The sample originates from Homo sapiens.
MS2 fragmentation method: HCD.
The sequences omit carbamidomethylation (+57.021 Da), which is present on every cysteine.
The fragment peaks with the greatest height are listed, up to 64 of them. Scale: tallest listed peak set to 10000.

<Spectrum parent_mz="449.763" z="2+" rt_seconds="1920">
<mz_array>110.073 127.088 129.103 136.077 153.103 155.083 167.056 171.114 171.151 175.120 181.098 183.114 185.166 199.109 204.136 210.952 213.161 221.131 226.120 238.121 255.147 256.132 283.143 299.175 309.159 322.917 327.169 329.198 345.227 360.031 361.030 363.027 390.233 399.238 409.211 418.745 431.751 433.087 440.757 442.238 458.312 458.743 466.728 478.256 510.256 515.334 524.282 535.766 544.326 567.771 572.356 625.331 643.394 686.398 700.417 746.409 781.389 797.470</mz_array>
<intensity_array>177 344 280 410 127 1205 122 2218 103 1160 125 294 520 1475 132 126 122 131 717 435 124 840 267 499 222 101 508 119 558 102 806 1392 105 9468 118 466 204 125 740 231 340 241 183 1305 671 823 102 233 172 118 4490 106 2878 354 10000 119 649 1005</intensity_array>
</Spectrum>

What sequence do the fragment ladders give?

The neutral mass calculated from the precursor m/z 449.763 and charge 2+ is 897.511 Da.

y ladder as read from the C-terminus, with water plus a proton (19.018) as the base:
y1 175.120: +156.102 = R
y3 345.227: +170.107 = possibly A + V, or G + L/I (order not shown)
y4 458.312: +113.085 = L/I
y5 515.334: +57.022 = G
y6 572.356: +57.022 = G
y7 643.394: +71.038 = A
y8 700.417: +57.023 = G
y9 797.470: +97.053 = P
From the last y ion up to MH+: 101.05 = T

b-ion series, N-terminus onward, starting at 1.007 (a proton):
b2 199.109: +198.102 = possibly P + T (order not shown)
b3 256.132: +57.023 = G
b4 327.169: +71.037 = A
b? 625.331: +298.162 = an unread stretch
Mass difference, last b ion to MH+ minus H2O: 255.18 = possibly R + V (order not shown)

Across the two ladders, b 625.331 to the complement of y 345.227: 71.03 = A
Across the two ladders, b 625.331 to the complement of y 175.120: 99.07 = V

The peptide comes out as TPGAGGLAVR, calculated mass 897.503 Da. Note that the steps do not separate L from I.

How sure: confident
Annotated peaks: {"int(PG-CO)": 127.09, "int(PG)": 155.08, "a2": 171.11, "y1": 175.12, "b2-H2O": 181.10, "b2": 199.11, "int(PGA)": 226.12, "b3-H2O": 238.12, "b3": 256.13, "int(PGAG)": 283.14, "a4": 299.18, "b4-H2O": 309.16, "b4": 327.17, "y3": 345.23, "y9²⁺": 399.24, "p-H2O²⁺": 440.76, "y4": 458.31, "y5": 515.33, "y6": 572.36, "b8": 625.33, "y7": 643.39, "y8": 700.42, "y9": 797.47}